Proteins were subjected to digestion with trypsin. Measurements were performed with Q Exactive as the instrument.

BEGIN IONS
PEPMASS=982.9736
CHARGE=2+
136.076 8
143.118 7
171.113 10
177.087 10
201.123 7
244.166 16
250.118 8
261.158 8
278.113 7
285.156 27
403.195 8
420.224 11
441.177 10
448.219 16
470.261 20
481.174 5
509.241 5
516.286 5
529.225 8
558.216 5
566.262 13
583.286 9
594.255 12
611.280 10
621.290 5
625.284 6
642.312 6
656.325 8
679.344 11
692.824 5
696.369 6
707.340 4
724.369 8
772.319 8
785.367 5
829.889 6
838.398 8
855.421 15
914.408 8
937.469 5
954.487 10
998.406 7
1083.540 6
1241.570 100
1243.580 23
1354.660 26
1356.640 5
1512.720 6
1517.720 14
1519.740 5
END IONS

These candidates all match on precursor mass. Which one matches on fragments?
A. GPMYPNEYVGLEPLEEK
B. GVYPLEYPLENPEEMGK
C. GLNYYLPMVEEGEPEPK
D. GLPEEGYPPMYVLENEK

The answer is C.

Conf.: 0.99
Fragment ions:
* 136.076 = imm Y
* 143.118 = a2
* 171.113 = b2
* 244.166 = y2
* 250.118 = internal-NY-CO
* 278.113 = internal-NY
* 285.156 = b3
* 420.224 = a4
* 441.177 = internal-NYY
* 448.219 = b4
* 470.261 = y4
* 583.286 = a5
* 594.255 = b5-NH3
* 611.280 = b5
* 621.290 = y11++
* 656.325 = y6
* 696.369 = a6
* 707.340 = b6-NH3
* 724.369 = b6
* 785.367 = y7
* 914.408 = y8
* 1241.570 = y11
* 1354.660 = y12
* 1517.720 = y13